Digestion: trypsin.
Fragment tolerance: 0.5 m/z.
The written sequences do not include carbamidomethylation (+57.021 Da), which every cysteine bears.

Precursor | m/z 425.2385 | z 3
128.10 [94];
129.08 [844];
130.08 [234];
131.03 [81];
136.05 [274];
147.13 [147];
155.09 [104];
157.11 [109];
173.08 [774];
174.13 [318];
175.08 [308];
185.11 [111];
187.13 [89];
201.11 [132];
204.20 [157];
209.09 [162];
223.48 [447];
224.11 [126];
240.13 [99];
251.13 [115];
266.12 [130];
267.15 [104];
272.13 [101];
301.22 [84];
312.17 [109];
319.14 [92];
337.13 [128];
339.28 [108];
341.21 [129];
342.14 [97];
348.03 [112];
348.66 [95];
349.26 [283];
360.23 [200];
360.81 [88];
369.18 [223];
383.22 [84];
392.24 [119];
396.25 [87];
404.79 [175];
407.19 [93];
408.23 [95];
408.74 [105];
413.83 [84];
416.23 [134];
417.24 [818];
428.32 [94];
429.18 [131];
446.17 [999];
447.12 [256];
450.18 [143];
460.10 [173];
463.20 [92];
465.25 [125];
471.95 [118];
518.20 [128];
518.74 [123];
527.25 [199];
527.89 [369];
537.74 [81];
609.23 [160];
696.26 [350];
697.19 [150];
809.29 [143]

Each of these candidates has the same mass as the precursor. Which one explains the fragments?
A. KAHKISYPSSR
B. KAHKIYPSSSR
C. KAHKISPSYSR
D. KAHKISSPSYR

The answer is A.

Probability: 0.99
Fragment annotation:
mz,ion
446.17,y4
223.48,y4^2
696.26,y6
175.08,y1
136.05,imm Y
447.12,y4 13C
609.23,y5
697.19,y6 13C
809.29,y7
429.18,y4-NH3
337.13,b3
465.25,b4
348.66,y6^2
319.14,b3-H2O
463.20,b8^2
537.74,y9^2